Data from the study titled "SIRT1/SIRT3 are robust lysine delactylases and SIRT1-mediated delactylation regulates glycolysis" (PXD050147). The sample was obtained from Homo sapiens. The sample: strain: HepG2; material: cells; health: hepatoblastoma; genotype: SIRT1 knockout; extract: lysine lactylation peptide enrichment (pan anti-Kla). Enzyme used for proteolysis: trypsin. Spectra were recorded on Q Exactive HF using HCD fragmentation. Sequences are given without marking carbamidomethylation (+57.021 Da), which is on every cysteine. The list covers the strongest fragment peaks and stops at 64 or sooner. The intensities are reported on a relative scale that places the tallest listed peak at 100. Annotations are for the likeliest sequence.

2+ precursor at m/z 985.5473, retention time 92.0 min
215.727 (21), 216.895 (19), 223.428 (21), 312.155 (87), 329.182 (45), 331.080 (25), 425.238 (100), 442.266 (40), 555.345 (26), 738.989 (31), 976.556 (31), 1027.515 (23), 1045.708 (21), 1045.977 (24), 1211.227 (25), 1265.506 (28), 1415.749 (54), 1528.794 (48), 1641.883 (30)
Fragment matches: b2-NH3+ 312.155 | b2+ 329.182 | b3-NH3+ 425.238 | b3+ 442.266 | b4+ 555.345 | prec-H2O++ 976.556 | y12+ 1415.749 | y13+ 1528.794 | y14+ 1641.883
Candidate sequences:
1) QK(lac)LIAEQTLQENLIEK (40%)
2) something unlisted (60%)
Precursor neutral mass: 1969.080 Da